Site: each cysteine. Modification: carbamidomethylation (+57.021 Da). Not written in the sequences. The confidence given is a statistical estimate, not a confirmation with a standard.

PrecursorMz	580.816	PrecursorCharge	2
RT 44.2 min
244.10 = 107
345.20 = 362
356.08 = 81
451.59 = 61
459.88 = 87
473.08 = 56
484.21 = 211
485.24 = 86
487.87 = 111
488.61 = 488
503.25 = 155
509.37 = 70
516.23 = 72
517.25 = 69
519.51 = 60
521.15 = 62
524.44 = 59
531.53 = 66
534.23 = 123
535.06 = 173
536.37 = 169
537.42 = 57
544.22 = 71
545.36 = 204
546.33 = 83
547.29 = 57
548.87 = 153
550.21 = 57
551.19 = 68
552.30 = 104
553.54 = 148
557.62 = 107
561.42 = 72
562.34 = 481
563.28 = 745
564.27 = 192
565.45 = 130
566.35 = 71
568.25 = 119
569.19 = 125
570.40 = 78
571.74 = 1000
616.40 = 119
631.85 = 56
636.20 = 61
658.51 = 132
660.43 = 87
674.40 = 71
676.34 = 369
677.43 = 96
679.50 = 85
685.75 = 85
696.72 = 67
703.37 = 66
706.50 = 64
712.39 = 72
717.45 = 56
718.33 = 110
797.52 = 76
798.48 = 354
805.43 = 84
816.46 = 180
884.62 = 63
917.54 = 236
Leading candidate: (fo)-DVLM(ox)ISLTPK, 0.80
Neutral mass: 1159.617 Da
Interpreted peaks:
244.10 → y2
345.20 → y3
356.08 → b3
459.88 → y8(2+)
503.25 → b4
509.37 → y9(2+)
545.36 → y5
546.33 → y5 iso1
571.74 → prec-H2O(2+)
616.40 → b5
658.51 → y6
703.37 → b6
798.48 → b7-H2O
805.43 → y7
816.46 → b7
917.54 → b8

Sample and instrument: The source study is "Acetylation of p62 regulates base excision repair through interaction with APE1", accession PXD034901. Sample from Homo sapiens. Proteins were proteolysed with trypsin. Instrument and fragmentation method: LTQ Orbitrap Elite, CID. Expect fragment mass errors of up to 0.5 m/z.